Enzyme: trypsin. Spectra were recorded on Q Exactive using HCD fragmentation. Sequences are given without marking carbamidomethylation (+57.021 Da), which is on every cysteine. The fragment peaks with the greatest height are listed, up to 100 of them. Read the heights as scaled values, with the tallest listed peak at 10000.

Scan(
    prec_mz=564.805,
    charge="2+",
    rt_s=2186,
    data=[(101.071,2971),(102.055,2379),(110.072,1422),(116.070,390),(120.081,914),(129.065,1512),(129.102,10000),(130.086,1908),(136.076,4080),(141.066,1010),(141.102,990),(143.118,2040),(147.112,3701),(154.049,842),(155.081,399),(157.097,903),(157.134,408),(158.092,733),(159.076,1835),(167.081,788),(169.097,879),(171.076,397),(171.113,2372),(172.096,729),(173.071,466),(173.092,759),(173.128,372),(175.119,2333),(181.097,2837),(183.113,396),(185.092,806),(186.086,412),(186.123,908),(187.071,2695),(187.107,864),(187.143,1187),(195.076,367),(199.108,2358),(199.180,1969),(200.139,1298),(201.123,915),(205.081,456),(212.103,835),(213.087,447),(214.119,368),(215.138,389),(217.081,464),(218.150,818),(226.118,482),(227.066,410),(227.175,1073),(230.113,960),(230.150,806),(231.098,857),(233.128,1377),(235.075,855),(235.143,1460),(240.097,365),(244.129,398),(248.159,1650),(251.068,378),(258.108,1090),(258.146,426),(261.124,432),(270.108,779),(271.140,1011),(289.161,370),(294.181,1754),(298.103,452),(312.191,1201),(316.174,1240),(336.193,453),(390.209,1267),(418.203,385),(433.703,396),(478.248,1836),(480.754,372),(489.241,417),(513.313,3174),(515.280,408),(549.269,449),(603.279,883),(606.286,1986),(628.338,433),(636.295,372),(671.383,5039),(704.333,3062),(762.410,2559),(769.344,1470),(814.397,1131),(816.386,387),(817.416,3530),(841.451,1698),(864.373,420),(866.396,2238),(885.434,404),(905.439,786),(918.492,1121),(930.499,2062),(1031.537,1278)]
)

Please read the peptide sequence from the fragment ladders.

Precursor: m/z 564.805; charge: 2+; neutral mass: 1127.595 Da.

y ladder, read from the C-terminal end, beginning with water plus a proton (19.018):
y1 175.119: +156.101 = R
y(n) 289.161: +114.042 = perhaps N, or G + G
y(n) 418.203: +129.042 = E
y(n) 489.241: +71.038 = A
y(n) 603.279: +114.038 = N
y(n) 704.333: +101.054 = T
y(n) 817.416: +113.083 = L/I
y(n) 930.499: +113.083 = L/I
y(n) 1031.537: +101.038 = T
Final y -> MH+: 97.07 = P

The b ions, taken from the N-terminus, build up from a proton (1.007):
b2 199.108: +198.101 = a gap that could be P + T
b3 312.191: +113.083 = L/I

That gives PTLLTNAE[114.042 Da]R; these steps do not settle the rest. L = Leu or Ile.

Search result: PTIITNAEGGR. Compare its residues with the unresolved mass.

114.042 Da is GG, whose residues add up to 114.043.
The peptide's calculated mass is 1127.593 Da.

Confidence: 99%
Ion assignments: [(817.416, "y8"), (704.333, "y7"), (181.097, "b2-H2O"), (102.055, "imm. E"), (171.113, "a2"), (199.108, "b2"), (175.119, "y1"), (930.499, "y9"), (294.181, "b3-H2O"), (1031.537, "y10"), (312.191, "b3"), (603.279, "y6"), (158.092, "y1-NH3"), (489.241, "y5"), (418.203, "y4"), (289.161, "y3")]